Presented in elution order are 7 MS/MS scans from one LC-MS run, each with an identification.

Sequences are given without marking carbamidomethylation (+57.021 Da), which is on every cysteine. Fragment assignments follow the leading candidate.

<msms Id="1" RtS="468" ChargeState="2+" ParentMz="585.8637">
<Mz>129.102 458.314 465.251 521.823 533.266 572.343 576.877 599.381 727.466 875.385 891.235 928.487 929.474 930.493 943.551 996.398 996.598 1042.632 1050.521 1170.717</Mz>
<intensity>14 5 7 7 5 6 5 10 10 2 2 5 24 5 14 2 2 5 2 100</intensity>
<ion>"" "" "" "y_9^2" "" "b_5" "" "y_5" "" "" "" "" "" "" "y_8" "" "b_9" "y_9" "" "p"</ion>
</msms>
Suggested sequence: KVTDKPTLIR
Confidence: high
Other candidates: n/a
PTMs: none
Molecular formula: C52H95N15O15
Calculated mass: 1169.7132 Da

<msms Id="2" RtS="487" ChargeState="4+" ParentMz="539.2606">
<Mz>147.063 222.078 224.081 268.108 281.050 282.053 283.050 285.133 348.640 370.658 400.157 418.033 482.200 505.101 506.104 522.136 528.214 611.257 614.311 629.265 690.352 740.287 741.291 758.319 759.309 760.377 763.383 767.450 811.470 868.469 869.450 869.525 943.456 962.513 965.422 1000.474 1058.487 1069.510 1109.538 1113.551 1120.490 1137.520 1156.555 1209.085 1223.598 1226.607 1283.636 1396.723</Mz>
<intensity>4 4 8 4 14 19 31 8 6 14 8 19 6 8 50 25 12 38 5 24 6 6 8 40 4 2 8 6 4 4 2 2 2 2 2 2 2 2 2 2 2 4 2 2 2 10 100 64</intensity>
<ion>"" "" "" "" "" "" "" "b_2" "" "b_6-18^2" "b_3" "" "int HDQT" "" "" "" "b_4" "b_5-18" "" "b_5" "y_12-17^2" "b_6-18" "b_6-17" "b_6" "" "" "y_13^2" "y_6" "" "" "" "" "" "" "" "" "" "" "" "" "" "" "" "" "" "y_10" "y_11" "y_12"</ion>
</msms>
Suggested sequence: FHDQTELGDNETIKQNHK
Confidence: high
Other candidates: n/a
PTMs: none
Molecular formula: C91H140N28O33
Calculated mass: 2153.0138 Da

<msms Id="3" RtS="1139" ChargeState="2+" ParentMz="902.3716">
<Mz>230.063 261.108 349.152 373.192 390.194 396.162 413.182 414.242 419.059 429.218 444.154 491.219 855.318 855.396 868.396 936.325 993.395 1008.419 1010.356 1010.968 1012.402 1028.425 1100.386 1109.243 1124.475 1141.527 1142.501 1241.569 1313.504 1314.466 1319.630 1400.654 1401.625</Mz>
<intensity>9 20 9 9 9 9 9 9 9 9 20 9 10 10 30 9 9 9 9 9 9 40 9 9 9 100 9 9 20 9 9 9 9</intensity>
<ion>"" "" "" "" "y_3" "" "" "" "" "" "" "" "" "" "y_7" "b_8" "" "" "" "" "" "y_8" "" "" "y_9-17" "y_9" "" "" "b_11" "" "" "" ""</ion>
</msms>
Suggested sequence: GADCCVLCYDVTNEK
Confidence: high
Other candidates: n/a
PTMs: only the fixed ones
Molecular formula: C72H114N20O28S3
Calculated mass: 1802.7274 Da

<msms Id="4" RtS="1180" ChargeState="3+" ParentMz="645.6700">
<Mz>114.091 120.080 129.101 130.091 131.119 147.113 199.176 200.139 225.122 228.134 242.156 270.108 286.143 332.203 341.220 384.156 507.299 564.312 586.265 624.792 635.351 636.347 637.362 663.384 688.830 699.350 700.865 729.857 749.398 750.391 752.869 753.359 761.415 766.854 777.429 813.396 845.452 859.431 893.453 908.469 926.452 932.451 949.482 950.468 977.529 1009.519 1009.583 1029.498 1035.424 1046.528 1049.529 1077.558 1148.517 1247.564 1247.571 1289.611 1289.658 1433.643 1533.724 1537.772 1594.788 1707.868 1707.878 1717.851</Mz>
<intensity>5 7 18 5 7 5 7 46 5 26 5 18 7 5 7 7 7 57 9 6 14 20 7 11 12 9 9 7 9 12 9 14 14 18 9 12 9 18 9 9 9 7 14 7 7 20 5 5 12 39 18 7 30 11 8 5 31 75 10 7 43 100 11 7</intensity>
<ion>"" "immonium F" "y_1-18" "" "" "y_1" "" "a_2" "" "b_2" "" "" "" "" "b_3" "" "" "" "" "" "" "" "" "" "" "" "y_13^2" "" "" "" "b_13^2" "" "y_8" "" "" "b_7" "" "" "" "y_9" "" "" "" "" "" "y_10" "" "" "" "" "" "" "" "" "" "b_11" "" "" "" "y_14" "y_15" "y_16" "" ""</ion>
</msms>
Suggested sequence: NIIGHDYITFDKSVGAGK
Confidence: very high
Other candidates: n/a
PTMs: none
Molecular formula: C87H135N23O27
Calculated mass: 1933.9898 Da

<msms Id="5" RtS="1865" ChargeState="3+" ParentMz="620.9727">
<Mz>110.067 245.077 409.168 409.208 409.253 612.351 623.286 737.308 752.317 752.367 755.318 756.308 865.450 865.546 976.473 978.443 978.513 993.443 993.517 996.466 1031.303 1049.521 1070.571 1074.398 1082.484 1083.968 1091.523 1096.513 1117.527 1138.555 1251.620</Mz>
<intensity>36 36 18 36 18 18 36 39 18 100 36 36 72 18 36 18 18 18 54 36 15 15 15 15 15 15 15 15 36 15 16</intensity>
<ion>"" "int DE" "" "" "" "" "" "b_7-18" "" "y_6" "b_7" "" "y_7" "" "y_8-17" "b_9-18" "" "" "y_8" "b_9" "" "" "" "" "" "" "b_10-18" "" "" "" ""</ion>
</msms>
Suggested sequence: QPGDIDELQLDEVFSR
Confidence: high
Other candidates: n/a
PTMs: none
Molecular formula: C80H125N21O30
Calculated mass: 1859.8901 Da

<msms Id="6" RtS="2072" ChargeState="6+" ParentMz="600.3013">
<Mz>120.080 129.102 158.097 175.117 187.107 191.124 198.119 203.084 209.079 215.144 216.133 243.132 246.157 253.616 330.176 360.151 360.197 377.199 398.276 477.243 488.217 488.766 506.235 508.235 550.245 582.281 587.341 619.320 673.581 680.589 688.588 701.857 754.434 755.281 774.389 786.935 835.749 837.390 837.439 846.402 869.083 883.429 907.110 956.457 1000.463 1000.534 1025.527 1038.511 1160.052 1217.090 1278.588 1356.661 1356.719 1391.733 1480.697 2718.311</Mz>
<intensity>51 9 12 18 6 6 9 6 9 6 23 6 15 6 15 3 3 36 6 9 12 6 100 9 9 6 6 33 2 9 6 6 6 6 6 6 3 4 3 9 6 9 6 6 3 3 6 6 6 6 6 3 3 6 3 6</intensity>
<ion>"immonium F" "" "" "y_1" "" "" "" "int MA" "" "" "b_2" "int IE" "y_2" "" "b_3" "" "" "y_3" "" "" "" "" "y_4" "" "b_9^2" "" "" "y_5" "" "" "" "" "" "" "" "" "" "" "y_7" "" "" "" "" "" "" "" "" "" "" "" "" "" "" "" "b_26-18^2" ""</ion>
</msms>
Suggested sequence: SKNPENYEHVIEIAEHAGKEEELIAFLEMAR
Confidence: high
Other candidates: n/a
PTMs: none
Molecular formula: C158H246N42O52S
Calculated mass: 3595.7617 Da

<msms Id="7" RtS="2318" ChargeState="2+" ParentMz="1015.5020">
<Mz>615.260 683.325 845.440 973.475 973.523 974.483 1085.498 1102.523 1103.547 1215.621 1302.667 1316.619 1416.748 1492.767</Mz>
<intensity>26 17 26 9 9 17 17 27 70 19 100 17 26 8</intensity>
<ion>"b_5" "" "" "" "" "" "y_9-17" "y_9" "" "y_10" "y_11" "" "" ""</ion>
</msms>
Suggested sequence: DLEQELSIEEEVEQALR
Confidence: high
Other candidates: n/a
PTMs: none
Molecular formula: C85H140N22O35
Calculated mass: 2028.9851 Da

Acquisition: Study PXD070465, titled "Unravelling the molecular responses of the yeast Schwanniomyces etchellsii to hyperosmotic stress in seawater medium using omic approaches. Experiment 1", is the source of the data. The digestion used trypsin. Instrument of acquisition: TripleTOF 6600+.